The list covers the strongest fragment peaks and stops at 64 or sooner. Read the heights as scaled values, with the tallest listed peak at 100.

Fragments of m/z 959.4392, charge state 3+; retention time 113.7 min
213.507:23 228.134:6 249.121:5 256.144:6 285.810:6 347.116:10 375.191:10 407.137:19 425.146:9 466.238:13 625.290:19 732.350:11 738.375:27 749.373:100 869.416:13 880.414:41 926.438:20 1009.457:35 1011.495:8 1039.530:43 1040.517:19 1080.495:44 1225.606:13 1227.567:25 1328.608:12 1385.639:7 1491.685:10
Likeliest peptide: DATSIHLMGIWC[Carbamidomethyl]YTFAEMPWYQR
Conf.: confident, 99%
Not ruled out: none in contention
Mods: carbamidomethylation on C12
Formula: C132H186N32O35S3
Calculated monoisotopic mass: 2875.2920 Da
Precursor error: +1.3 ppm
Backbone bonds with an ion: 14 of 22
Protein match: Regulator of microtubule dynamics protein 1 (RMDN1, Q96DB5)
Measured neutral mass: 2875.296 Da
Labelled peaks: internal-WC[Carbamidomethyl] (347.12), y5²⁺ (375.19), internal-C[Carbamidomethyl]YT-H2O (407.14), internal-C[Carbamidomethyl]YT (425.15), y3 (466.24), b6 (625.29), y5-NH3 (732.35), b7 (738.38), y5 (749.37), b8 (869.42), y6 (880.41), b9 (926.44), y7 (1009.46), b10 (1039.53), y8 (1080.50), b11 (1225.61), y9 (1227.57), y10 (1328.61), b12 (1385.64), y11 (1491.69)

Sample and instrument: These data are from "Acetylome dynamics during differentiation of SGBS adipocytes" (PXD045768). organism=Homo sapiens. Recorded for this sample: strain: SGBS; material: differentiating adipocytes (cells); treatment: adipogenic differentiation; extract: acetyl-lysine immunoaffinity enriched peptides. The peptides come from proteins digested with trypsin. The instrument was Q Exactive HF.